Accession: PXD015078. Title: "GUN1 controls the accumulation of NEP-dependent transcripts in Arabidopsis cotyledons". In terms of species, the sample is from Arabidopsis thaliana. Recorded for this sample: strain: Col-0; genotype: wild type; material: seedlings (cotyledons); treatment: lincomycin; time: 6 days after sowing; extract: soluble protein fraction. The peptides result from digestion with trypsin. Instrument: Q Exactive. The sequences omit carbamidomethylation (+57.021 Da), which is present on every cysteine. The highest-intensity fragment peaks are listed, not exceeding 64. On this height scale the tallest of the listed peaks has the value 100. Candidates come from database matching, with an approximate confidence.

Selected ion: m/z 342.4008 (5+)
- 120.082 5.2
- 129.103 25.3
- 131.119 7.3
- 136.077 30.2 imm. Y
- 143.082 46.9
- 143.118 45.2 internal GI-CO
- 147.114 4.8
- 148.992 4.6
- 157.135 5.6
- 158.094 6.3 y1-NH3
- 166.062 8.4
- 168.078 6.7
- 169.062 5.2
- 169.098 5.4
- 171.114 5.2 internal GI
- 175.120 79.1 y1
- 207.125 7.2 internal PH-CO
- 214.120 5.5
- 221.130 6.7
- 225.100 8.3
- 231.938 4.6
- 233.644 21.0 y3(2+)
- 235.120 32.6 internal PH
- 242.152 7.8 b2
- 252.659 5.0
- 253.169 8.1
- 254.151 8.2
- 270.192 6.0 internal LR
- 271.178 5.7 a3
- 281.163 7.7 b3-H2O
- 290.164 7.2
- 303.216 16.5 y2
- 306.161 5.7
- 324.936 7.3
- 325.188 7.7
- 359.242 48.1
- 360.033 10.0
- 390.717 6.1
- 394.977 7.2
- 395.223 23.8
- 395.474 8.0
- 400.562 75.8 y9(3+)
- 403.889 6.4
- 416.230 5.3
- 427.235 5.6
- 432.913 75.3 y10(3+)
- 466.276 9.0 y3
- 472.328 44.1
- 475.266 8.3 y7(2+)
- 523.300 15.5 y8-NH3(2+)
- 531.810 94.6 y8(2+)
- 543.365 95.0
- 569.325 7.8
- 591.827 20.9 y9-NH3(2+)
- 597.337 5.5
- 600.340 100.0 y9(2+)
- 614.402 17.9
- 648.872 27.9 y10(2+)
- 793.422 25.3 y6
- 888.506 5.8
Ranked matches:
1. IQGIPHLRPTEYKR [99%]
Modifications: none | Molecular formula: C77H126N24O20 | Precursor mass error: +5.6 ppm | Cleavages seen: 9 of 13 | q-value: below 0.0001 | Protein match: Large ribosomal subunit protein eL34y (RPL34B, Q9FE65) | Measured neutral mass: 1706.968 Da